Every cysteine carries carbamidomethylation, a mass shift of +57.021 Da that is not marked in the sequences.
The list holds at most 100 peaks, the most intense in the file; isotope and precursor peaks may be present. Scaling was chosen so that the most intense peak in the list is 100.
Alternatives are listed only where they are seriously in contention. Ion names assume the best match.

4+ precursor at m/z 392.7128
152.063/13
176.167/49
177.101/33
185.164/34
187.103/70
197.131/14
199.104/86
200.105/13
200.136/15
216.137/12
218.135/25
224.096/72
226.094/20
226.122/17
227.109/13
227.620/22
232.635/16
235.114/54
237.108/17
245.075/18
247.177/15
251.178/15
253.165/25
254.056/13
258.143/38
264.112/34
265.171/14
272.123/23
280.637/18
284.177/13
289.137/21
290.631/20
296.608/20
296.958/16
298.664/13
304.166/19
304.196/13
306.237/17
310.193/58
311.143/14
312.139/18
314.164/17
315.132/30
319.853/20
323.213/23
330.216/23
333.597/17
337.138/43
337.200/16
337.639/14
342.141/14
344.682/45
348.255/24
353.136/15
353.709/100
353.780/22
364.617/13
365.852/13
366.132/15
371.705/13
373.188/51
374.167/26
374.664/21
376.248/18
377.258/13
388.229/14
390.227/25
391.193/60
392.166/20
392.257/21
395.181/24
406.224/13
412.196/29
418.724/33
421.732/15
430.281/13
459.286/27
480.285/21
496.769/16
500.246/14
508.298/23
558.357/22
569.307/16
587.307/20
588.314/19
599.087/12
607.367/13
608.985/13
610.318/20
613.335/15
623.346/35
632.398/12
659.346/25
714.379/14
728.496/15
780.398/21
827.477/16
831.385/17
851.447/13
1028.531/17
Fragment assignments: 304.17 y2 +ER, 587.31 y5 +PVS, 344.68 y6^2+ +T, 373.19 b3 +LCV, 623.35 b5 +LH, 374.17 y3-NH3, 569.31 y5-H2O
Rank 1: LCVLHEKTPVSER
Certainty: probable
Backbone bonds with an ion: 5 of 12; Order not fixed by the main ion series: L1-V3, L4-H5, E6-K7, P9-S11, E12-R13

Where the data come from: The digesting enzyme was trypsin.